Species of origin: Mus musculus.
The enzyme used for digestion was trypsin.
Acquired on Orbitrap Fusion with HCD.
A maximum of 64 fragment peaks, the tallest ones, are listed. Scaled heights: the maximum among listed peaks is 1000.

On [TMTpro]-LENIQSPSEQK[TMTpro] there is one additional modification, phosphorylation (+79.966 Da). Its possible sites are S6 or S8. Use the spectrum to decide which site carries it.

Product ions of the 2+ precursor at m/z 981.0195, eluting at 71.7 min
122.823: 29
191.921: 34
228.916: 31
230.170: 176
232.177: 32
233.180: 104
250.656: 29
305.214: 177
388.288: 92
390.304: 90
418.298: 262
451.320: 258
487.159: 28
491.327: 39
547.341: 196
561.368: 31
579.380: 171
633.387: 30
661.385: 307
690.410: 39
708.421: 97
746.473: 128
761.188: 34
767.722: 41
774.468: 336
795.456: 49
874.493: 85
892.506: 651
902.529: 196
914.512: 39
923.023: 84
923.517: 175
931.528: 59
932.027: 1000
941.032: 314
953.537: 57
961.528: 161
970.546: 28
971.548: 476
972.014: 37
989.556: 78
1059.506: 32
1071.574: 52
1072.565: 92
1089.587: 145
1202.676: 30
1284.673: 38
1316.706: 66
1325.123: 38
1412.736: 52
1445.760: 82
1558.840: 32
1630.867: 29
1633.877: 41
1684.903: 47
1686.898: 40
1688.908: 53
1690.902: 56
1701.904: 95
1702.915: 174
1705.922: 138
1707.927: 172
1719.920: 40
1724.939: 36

When tested against y4+ at 795.456 and y5+ at 892.506, the placement at S6 holds and the placement at S8 does not. The modification is located at S6, i.e. [TMTpro]-LENIQS[Phospho]PSEQK[TMTpro].

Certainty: 99%
Labelled peaks: intact tag (305.214) | a1+ (390.304) | b1+ (418.298) | y1+ (451.320) | b2+ (547.341) | y2-H2O+ (561.368) | y2+ (579.380) | a3+ (633.387) | b3+ (661.385) | y3-H2O+ (690.410) | y3+ (708.421) | a4+ (746.473) | b4+ (774.468) | y4+ (795.456) | y5-H2O+ (874.493) | y5+ (892.506) | b5+ (902.529) | p-H3PO4++ (932.027) | y6-H3PO4+ (961.528) | b6-H3PO4+ (971.548) | p-H2O++ (972.014) | y6+ (1059.506) | y7-H3PO4+ (1089.587) | y8-H3PO4+ (1202.676) | b9-H3PO4+ (1284.673) | y9-H3PO4+ (1316.706) | b10-H3PO4+ (1412.736) | y10-H3PO4+ (1445.760)